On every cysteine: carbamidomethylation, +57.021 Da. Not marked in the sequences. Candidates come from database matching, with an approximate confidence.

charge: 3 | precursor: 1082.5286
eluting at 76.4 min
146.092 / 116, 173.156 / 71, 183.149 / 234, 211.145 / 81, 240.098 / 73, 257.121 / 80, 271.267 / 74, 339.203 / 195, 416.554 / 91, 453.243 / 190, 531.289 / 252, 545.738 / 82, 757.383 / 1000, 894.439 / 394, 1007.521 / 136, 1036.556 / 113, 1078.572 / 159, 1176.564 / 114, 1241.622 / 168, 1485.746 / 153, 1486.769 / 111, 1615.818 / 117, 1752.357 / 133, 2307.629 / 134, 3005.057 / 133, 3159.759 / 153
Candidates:
  QQPIQNFVVFDGGAMEGSVYALHPEGELGR, low
Observed mass: 3244.564 Da
Ions assigned: y7 757.383, y8 894.439, y5 531.289, int(PI-CO) 183.149, int(QPI) 339.203, int(PIQN) 453.243, y11 1241.622, y10 1078.572, y9 1007.521, b9-H2O 1036.556, int(PI) 211.145, b2 257.121, b2-NH3 240.098

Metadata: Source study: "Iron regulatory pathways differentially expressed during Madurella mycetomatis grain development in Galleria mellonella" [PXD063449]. Source species: Madurella mycetomatis. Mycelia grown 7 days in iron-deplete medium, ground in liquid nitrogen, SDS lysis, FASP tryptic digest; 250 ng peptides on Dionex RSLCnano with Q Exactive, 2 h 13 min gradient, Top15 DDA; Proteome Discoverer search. Sample conditions: strain: MM55; material: mycelia; treatment: iron limitation; time: 7 days; medium: iron-deplete yeast nitrogen base with glucose and glutamine, pH 6.5; extract: SDS lysate, FASP tryptic digest. Proteins were digested with trypsin. These are HCD spectra acquired on Q Exactive.